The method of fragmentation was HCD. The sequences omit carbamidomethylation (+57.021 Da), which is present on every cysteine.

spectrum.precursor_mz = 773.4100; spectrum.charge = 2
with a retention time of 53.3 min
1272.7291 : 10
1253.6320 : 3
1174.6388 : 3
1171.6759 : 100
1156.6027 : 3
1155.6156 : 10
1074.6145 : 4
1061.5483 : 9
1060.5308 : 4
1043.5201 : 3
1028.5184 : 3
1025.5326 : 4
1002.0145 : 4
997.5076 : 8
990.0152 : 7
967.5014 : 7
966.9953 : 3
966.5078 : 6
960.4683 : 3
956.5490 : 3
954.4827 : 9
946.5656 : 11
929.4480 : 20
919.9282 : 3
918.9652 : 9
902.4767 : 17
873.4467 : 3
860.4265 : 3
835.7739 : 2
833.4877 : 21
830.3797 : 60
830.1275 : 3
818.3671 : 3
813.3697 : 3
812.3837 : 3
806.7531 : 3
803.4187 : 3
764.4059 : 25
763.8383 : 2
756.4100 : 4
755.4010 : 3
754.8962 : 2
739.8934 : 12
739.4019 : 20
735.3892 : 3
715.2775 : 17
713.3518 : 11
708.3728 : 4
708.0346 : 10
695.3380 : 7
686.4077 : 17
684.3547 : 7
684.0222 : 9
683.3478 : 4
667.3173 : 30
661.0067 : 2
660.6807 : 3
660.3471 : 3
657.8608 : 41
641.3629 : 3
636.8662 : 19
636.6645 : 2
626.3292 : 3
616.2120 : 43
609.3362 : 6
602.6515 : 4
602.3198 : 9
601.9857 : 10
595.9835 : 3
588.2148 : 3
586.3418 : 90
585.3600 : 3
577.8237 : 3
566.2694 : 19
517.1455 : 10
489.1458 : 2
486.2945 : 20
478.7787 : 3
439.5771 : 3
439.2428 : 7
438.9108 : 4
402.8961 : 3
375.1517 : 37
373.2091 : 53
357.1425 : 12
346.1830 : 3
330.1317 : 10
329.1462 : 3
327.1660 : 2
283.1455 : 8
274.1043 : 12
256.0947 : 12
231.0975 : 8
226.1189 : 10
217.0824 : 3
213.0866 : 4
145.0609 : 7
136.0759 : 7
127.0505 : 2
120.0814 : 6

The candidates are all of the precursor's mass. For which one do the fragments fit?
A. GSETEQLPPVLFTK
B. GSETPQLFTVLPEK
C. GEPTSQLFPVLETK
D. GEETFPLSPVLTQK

GSETPQLFTVLPEK, listed as B.

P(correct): 99%
Explained peaks:
373.21: y3
486.29: y4
585.36: y5
686.41: y6
833.49: y7
946.57: y8
1074.61: y9
1171.68: y10
586.34: y10^2+
1272.73: y11
636.87: y11^2+
145.06: b2
274.10: b3
375.15: b4
713.35: b7
860.43: b8
1060.53: b10
577.82: y10-NH3^2+
127.05: b2-H2O
256.09: b3-H2O
357.14: b4-H2O
695.34: b7-H2O
1043.52: b10-NH3
1155.62: b11-H2O
1156.60: b11-NH3
1253.63: b12-NH3
764.41: precursor-H2O^2+
213.09: internal ET-H2O
217.08: internal SE
226.12: internal PQ
231.10: internal ET
327.17: internal TPQ
120.08: Imm-F